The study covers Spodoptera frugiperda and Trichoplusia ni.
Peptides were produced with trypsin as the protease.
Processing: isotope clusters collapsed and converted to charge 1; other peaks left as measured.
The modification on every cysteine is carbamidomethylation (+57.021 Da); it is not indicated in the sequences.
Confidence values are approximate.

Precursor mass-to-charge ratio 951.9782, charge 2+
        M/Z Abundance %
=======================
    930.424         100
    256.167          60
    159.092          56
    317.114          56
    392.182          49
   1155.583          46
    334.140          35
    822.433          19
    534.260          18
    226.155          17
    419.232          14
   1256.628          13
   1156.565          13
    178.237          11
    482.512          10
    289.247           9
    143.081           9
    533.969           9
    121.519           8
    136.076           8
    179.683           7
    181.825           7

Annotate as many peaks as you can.
y2 +WE = 334.14 | y8 = 930.42 | y10 +PK = 1155.58 | y11 +T = 1256.63 | b1 +[+43.0058]-V = 143.08 | b2 +L = 256.17 | b3 +Y = 419.23 | b4 +D = 534.26 | int(PK) = 226.16 | int(LYD) = 392.18 | imm(Y) = 136.08 | imm(W) = 159.09

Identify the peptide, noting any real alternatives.
[+43.0058]-VLYDLTPKPPATTEWE
Reliability: 85%

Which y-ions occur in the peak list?
y2, y8, y10 and y11.

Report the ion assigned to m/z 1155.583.
The ion y10 gives the peak at m/z 1155.583; it corresponds to the last 10 residues (PKPPATTEWE), charge 1+.